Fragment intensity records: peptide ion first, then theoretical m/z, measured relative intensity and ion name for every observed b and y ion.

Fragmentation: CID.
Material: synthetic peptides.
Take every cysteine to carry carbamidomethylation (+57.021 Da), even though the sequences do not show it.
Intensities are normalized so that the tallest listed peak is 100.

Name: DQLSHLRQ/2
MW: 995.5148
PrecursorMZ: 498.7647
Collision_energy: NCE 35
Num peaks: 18
147.076 3 y1
244.093 57 b2
277.164 7 y4^2+
303.178 25 y2
320.680 10 y5^2+
357.177 15 b3
377.222 33 y6^2+
416.262 36 y3
425.730 64 b7^2+
441.251 43 y7^2+
444.209 18 b4
553.320 48 y4
581.268 18 b5
640.353 100 y5
694.352 21 b6
753.437 52 y6
850.453 23 b7
881.495 2 y7

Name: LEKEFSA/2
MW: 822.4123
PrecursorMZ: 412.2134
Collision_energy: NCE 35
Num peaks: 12
177.087 7 y2
243.134 37 b2
324.155 2 y3
355.671 1 y6^2+
367.690 17 b6^2+
371.229 2 b3
453.198 1 y4
500.271 3 b4
581.293 100 y5
647.340 11 b5
710.336 26 y6
734.372 12 b6

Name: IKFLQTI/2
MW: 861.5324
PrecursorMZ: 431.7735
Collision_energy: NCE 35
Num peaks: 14
132.102 11 y1
233.150 38 y2
242.186 58 b2
315.702 1 b5^2+
361.208 43 y3
366.226 21 b6^2+
375.231 9 y6^2+
389.255 16 b3
474.292 3 y4
502.339 45 b4
621.361 100 y5
630.397 44 b5
731.445 40 b6
749.456 34 y6

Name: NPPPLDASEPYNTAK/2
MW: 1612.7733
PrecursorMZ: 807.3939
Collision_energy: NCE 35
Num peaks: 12
634.320 1 b6
653.320 1 y12^2+
693.357 9 y6
701.846 100 y13^2+
750.372 32 y14^2+
822.399 1 y7
909.431 3 y8
921.431 2 b9
980.468 4 y9
1095.495 1 y10
1305.632 3 y12
1402.685 9 y13

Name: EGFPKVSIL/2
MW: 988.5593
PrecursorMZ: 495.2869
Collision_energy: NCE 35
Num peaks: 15
187.071 10 b2
245.186 22 y2
328.721 41 y6^2+
332.218 10 y3
334.140 37 b3
373.198 8 b7^2+
402.255 16 y7^2+
429.740 33 b8^2+
431.193 22 b4
559.287 31 b5
656.434 100 y6
658.356 6 b6
745.388 20 b7
803.503 6 y7
858.472 55 b8

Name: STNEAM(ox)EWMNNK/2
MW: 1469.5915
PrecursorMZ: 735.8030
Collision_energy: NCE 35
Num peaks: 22
261.156 17 y2
303.130 3 b3
375.199 65 y3
411.184 2 y6^2+
432.173 21 b4
484.702 1 y7^2+
503.210 20 b5
506.239 100 y4
520.220 2 y8^2+
641.763 100 y10^2+
650.245 23 b6
692.318 65 y5
779.288 25 b7
821.361 53 y6
965.367 39 b8
968.396 66 y7
1039.434 71 y8
1096.407 42 b9
1168.476 22 y9
1210.450 22 b10
1282.519 10 y10
1324.493 13 b11

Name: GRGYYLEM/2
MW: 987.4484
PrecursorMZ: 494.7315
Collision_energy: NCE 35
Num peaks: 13
150.058 20 y1
214.130 1 b2
279.101 17 y2
355.685 7 b6^2+
392.185 7 y3
420.206 68 b7^2+
434.215 9 b4
466.221 40 y7^2+
555.248 3 y4
597.278 10 b5
710.362 51 b6
775.333 2 y6
839.405 100 b7

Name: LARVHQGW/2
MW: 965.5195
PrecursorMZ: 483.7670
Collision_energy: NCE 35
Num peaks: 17
205.097 15 y1
262.119 12 y2
289.182 7 b5^2+
341.230 10 b3
353.211 61 b6^2+
381.722 56 b7^2+
390.177 27 y3
391.706 6 y6^2+
427.225 7 y7^2+
440.298 11 b4
527.236 8 y4
577.357 100 b5
626.305 4 y5
705.415 27 b6
762.437 8 b7
782.406 4 y6
853.443 1 y7

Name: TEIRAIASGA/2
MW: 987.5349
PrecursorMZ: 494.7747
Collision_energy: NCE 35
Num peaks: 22
147.076 6 y2
231.098 20 b2
234.108 32 y3
286.164 2 b5^2+
305.146 46 y4
342.706 2 b6^2+
344.182 5 b3
378.224 11 b7^2+
379.730 4 y8^2+
418.230 7 y5
421.740 22 b8^2+
444.251 5 y9^2+
450.251 56 b9^2+
489.267 4 y6
500.283 2 b4
571.320 7 b5
645.368 11 y7
684.404 100 b6
755.441 82 b7
758.452 39 y8
842.473 41 b8
899.495 5 b9

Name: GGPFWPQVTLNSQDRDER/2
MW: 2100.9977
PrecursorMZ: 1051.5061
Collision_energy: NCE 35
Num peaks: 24
304.162 10 y2
419.188 4 y3
545.251 6 b5
575.290 12 y4
770.362 3 b7
779.384 12 y13^2+
842.416 1 b15^2+
869.430 4 b8
872.424 6 y14^2+
905.407 3 y7
945.958 2 y15^2+
970.478 2 b9
994.485 6 y16^2+
1019.450 100 y8
1022.995 3 y17^2+
1083.562 1 b10
1132.534 1 y9
1197.605 1 b11
1233.582 2 y10
1527.723 9 b14
1557.762 4 y13
1683.824 2 b15
1798.851 44 b16
1927.893 5 b17

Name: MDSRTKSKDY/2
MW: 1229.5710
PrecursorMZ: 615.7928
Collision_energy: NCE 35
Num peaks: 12
297.108 2 y2
371.193 2 y6^2+
425.203 2 y3
467.742 23 b8^2+
490.208 2 b4
492.759 100 y8^2+
512.235 3 y4
525.256 21 b9^2+
719.350 8 b6
741.378 1 y6
806.383 2 b7
934.477 2 b8

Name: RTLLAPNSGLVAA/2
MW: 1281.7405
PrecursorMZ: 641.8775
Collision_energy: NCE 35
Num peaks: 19
260.160 2 y3
371.240 2 b3
430.266 2 y5
455.759 3 b9^2+
484.324 9 b4
512.301 13 b10^2+
517.298 1 y6
555.361 44 b5
561.835 82 b11^2+
597.354 100 b12^2+
728.394 34 y8
766.457 2 b7
799.431 8 y9
853.489 4 b8
910.510 3 b9
912.515 4 y10
1023.595 14 b10
1025.599 2 y11
1122.663 9 b11